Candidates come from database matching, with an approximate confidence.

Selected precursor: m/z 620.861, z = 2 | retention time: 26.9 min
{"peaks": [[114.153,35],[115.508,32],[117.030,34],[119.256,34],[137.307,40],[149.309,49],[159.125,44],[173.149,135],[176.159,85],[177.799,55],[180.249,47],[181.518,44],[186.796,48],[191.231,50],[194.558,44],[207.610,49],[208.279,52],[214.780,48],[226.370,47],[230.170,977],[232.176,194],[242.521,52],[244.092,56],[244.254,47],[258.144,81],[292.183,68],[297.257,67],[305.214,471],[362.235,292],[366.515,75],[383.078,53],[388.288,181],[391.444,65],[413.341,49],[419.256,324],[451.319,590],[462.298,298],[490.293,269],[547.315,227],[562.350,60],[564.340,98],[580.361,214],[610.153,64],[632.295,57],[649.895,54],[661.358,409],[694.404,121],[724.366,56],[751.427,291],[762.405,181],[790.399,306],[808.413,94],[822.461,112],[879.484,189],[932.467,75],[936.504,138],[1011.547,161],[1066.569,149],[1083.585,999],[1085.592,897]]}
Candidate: [TMTpro]-GGAGNEK[TMTpro]
How sure: 0.99
PTMs: a TMTpro tag on the N-terminus and a TMTpro tag on K7
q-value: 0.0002
Protein's organism: Mus musculus
Precursor neutral mass: 1239.707 Da
Peaks accounted for: y1 = 451.319; tag ion = 305.214; b5 = 661.358; b2 = 419.256; b6 = 790.399; a3 = 462.298; b1 = 362.235; y4 = 751.427; b3 = 490.293; b4 = 547.315; y2 = 580.361; y6 = 879.484; a6 = 762.405; y3 = 694.404; y5 = 822.461; y2-18 = 562.350

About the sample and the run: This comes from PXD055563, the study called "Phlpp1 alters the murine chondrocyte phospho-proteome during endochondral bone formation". Sample from Mus musculus. The sample: material: chondrocytes; extract: total protein (unenriched); fraction: 01. The proteins had been digested by trypsin. Instrument | Orbitrap Fusion Lumos.